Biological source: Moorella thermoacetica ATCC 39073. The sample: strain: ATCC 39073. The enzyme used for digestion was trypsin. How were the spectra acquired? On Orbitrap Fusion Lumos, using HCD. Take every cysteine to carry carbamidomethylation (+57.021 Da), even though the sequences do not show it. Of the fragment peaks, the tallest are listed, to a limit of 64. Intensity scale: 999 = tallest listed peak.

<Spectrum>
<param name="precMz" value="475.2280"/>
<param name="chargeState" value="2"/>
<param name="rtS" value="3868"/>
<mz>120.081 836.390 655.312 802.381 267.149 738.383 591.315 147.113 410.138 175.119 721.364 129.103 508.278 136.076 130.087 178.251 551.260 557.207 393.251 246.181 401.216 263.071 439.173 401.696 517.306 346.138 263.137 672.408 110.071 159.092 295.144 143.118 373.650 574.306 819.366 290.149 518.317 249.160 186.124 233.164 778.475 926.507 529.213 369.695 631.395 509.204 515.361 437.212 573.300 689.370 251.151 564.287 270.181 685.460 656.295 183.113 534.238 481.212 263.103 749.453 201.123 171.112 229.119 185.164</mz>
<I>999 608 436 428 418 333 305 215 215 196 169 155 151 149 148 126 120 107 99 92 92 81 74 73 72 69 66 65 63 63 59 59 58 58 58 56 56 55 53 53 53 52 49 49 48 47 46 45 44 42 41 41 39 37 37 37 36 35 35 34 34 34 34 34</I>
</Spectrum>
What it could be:
#1 FFM(+15.99)DFVK (very strong)
Modifications: oxidation on M3
Chemical formula: C47H64N8O11S
Error: -0.1 ppm
Explained intensity: 58%
Observed mass: 948.441 Da
Interpreted peaks: 147.11 = y1; 246.18 = y2; 393.25 = y3; 508.28 = y4; 655.31 = y5; 802.38 = y6; 401.70 = y6++; 295.14 = b2; 557.21 = b4; 129.10 = y1-H2O; 130.09 = y1-NH3; 591.32 = y5-CH4SO; 738.38 = y6-CH4SO; 369.70 = y6-CH4SO++; 267.15 = a2; 529.21 = a4; 263.07 = int M(+15.99)D; 263.10 = int DF; 410.14 = int FM(+15.99)D; 509.20 = int M(+15.99)DFV; 120.08 = F immonium